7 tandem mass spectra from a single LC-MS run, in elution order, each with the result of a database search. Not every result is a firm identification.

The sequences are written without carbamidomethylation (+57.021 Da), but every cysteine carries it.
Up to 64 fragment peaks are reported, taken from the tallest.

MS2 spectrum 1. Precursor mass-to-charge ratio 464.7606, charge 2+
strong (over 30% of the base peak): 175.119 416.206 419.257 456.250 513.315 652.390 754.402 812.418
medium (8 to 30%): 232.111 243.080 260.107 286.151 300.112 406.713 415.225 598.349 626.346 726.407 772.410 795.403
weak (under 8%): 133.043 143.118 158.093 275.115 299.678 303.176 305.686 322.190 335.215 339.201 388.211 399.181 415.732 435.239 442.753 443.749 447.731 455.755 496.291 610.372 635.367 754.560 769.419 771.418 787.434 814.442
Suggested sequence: VCRPLQR - 75% or other - 25%
Matched peaks: 175.12 is y1; 303.18 is y2; 513.32 is y4; 335.22 is y5²⁺; 415.23 is y6²⁺; 260.11 is b2; 416.21 is b3; 626.35 is b5; 754.40 is b6; 158.09 is y1-NH3; 286.15 is y2-NH3; 496.29 is y4-NH3; 652.39 is y5-NH3; 812.42 is y6-NH3; 406.71 is y6-NH3²⁺; 399.18 is b3-NH3; 232.11 is a2; 388.21 is a3; 598.35 is a5; 726.41 is a6; 455.76 is precursor-H2O²⁺; 456.25 is precursor-NH3²⁺; 339.20 is PLQ internal; 133.04 is Imm-C(cam)

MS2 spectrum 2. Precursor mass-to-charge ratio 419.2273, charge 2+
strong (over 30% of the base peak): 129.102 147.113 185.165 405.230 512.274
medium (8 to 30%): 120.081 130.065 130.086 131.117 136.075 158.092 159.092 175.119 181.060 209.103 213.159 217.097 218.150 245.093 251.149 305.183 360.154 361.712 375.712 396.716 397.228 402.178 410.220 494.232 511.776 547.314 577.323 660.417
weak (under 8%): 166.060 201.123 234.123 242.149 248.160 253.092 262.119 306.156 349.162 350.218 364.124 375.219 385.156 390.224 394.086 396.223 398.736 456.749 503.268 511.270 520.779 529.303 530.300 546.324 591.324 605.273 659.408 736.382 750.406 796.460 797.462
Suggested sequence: unassigned

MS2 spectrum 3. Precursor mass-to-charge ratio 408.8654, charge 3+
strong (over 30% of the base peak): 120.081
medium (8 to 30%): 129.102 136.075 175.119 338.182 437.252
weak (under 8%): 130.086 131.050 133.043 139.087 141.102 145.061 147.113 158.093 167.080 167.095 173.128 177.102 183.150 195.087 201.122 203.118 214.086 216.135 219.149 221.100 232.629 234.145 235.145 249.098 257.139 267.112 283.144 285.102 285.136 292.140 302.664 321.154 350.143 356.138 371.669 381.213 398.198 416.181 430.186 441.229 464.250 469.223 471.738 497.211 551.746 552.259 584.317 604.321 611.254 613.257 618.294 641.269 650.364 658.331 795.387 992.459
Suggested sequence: no peptide assigned

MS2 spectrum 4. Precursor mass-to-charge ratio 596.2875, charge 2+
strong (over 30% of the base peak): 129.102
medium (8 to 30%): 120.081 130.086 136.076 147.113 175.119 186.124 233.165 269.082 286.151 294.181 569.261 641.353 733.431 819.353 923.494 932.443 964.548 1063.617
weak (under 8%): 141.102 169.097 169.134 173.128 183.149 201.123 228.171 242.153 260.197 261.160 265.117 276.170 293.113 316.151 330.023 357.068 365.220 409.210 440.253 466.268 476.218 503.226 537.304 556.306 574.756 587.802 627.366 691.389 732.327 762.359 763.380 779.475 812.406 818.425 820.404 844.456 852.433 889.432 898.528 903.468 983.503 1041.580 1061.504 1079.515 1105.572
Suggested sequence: unidentified

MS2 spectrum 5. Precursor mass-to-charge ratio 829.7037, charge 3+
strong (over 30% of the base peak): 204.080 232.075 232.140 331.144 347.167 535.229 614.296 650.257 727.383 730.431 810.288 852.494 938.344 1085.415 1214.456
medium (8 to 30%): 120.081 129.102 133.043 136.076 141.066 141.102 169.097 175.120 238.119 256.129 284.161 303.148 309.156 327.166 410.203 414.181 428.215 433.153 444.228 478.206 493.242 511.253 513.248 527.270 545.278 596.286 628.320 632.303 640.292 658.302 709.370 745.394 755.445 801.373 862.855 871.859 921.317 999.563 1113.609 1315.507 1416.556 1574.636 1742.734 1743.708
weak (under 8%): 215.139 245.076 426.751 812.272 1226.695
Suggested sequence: unknown
Some peaks fit a peptide that may have been co-isolated: STDELNFPPALTTPR, charge 2, m/z 829.92; its peaks: 175.12 is y1; 755.45 is y7; 852.49 is y8; 999.56 is y9; 1113.61 is y10; 1226.70 is y11

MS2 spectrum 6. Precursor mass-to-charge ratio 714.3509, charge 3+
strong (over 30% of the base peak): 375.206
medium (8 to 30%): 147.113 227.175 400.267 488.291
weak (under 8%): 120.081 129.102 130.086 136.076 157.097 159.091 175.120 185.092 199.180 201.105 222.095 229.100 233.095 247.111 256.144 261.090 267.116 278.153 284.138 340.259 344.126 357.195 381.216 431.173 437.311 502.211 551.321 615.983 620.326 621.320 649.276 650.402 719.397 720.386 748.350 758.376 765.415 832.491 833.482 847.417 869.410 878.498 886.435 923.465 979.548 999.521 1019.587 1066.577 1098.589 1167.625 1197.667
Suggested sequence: unknown
Some peaks fit a peptide that may have been co-isolated: EMTSTIDVGLSFK, charge 2, m/z 714.35; its peaks: 147.11 is y1; 261.09 is b2; 381.22 is y3; 551.32 is y5; 765.42 is y7; 878.50 is y8; 979.55 is y9; 1066.58 is y10; 1167.63 is y11

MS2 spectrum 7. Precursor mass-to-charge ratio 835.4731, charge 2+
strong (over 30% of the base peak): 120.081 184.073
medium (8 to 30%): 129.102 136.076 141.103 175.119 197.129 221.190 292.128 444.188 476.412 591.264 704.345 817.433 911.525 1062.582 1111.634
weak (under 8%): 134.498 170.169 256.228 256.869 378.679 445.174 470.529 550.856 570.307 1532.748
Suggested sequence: no peptide assigned

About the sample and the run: In terms of species, the sample is from Dicentrarchus labrax. The sample: material: blood serum. Peptides were produced with trypsin as the protease. Instrument of acquisition: Orbitrap Exploris 480.